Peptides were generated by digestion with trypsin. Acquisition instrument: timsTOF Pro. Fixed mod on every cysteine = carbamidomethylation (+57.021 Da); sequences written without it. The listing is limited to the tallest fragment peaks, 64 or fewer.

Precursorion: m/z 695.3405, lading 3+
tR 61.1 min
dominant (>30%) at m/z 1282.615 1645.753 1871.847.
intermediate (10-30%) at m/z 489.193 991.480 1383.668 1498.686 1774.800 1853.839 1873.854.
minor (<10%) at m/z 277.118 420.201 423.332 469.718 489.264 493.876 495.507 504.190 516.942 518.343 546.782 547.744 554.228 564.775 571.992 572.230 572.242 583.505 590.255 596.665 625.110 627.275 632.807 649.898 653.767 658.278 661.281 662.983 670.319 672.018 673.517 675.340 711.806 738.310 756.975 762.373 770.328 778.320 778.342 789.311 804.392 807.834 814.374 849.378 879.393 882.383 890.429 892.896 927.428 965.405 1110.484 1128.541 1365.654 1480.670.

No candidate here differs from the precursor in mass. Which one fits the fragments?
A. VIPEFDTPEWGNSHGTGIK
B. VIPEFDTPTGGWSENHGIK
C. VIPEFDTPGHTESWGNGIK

The answer is C.

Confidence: 99%
Peak assignments:
277.118,internal EF
489.193,internal PEFD
564.775,y10²⁺
632.807,y12-H2O²⁺
814.374,y15-H2O²⁺
879.393,y16-NH3²⁺
890.429,y8
927.428,y17-H2O²⁺
991.480,y9
1128.541,y10
1282.615,y12
1365.654,y13-H2O
1383.668,y13
1480.670,y14-H2O
1498.686,y14
1645.753,y15
1774.800,y16
1853.839,y17-H2O
1871.847,y17